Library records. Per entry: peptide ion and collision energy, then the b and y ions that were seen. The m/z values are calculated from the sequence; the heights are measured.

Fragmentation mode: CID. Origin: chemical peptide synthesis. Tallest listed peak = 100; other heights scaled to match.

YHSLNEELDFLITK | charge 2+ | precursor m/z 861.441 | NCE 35
248.160 3 y2
301.130 45 b2
361.245 6 y3
388.162 8 b3
425.258 1 y7++
437.190 1 b7++
474.329 5 y4
493.733 1 b8++
501.246 3 b4
551.246 1 b9++
554.300 1 y9++
611.322 1 y10++
615.289 6 b5
621.397 28 y5
624.780 1 b10++
681.322 1 b11++
711.380 1 y12++
736.424 10 y6
737.864 4 b12++
744.331 9 b6
779.909 22 y13++
788.388 2 b13++
849.508 8 y7
873.374 5 b7
978.551 17 y8
986.458 7 b8
1101.485 22 b9
1107.593 14 y9
1221.636 28 y10
1248.553 8 b10
1334.720 28 y11
1361.637 13 b11
1421.752 100 y12
1474.721 17 b12
1558.811 1 y13
1575.769 3 b13

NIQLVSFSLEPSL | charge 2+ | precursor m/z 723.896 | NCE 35
219.134 1 y2
228.134 1 b2
316.187 11 y3
356.193 2 b3
445.229 2 y4
469.277 9 b4
558.313 1 y5
568.345 67 b5
645.345 14 y6
655.377 4 b6
792.414 5 y7
802.446 7 b7
879.446 100 y8
889.478 1 b8
978.514 3 y9
1002.562 2 b9
1091.598 2 y10
1131.604 15 b10
1219.657 1 y11
1228.657 1 b11
1315.689 1 b12
1332.741 1 y12

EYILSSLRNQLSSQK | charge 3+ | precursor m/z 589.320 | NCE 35
225.121 1 y4++
275.171 2 y2
281.663 1 y5++
293.113 3 b2
345.693 1 y6++
362.203 6 y3
402.714 1 y7++
406.197 1 b3
449.235 25 y4
480.765 14 y8++
481.769 1 b8++
519.281 1 b4
537.307 11 y9++
538.790 7 b9++
562.320 15 y5
580.823 29 y10++
602.820 1 b10++
606.313 3 b5
624.339 100 y11++
659.362 1 b11++
680.881 61 y12++
690.378 2 y6
737.423 25 y13++
746.394 1 b13++
804.421 4 y7
806.429 1 b7
810.423 1 b14++
818.954 1 y14++
960.522 1 y8
962.531 1 b8

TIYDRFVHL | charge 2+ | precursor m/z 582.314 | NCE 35
215.139 5 b2
258.152 1 y4++
269.161 22 y2
325.169 1 b5++
336.203 2 y5++
368.229 2 y3
378.202 1 b3
393.716 1 y6++
398.703 1 b6++
448.237 1 b7++
475.248 26 y7++
493.229 6 b4
515.298 2 y4
516.767 100 b8++
531.790 4 y8++
649.330 3 b5
671.399 15 y5
786.426 7 y6
796.399 6 b6
895.467 72 b7
949.489 42 y7
1032.526 2 b8
1062.573 1 y8

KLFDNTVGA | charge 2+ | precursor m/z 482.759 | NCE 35
147.076 22 y2
242.186 3 b2
246.145 6 y3
309.666 1 b5++
347.193 3 y4
360.190 1 b6++
389.255 7 b3
409.724 9 b7++
438.235 18 b8++
461.235 8 y5
504.282 4 b4
576.262 6 y6
618.325 3 b5
719.372 13 b6
723.331 6 y7
818.441 100 b7
875.462 9 b8